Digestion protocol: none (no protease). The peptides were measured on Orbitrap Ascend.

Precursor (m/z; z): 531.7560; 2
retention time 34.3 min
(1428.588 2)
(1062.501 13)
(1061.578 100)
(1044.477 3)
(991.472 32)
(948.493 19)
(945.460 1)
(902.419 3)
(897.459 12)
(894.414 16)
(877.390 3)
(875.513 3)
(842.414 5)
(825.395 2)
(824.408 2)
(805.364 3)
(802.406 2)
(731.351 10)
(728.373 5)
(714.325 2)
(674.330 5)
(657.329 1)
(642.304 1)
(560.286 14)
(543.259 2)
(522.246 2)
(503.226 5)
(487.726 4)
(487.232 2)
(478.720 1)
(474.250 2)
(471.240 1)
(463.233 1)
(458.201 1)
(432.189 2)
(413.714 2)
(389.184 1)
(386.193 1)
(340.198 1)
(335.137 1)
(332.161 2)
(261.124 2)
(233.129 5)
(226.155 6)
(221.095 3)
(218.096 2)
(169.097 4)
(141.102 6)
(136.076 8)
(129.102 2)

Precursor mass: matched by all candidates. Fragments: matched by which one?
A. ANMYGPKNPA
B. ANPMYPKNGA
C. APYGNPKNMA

C

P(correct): 0.99
Marked peaks: {"y2": 221.095, "y3": 335.137, "y4": 463.233, "y5": 560.286, "y6": 674.330, "y7": 731.351, "y8": 894.414, "y9": 991.472, "b2": 169.097, "b3": 332.161, "b4": 389.184, "b5": 503.226, "b7": 728.373, "b8": 842.414, "b9++": 487.232, "y5-NH3": 543.259, "y7-NH3": 714.325, "y8-NH3": 877.390, "y9-NH3++": 487.726, "b8-H2O": 824.408, "b8-NH3": 825.395, "b9-NH3++": 478.720, "a2": 141.102, "precursor": 1062.501, "internal PK": 226.155, "internal PY-CO": 233.129, "internal PY": 261.124, "internal NPK": 340.198, "internal PYGN": 432.189, "internal PKNM": 471.240, "immonium Y": 136.076}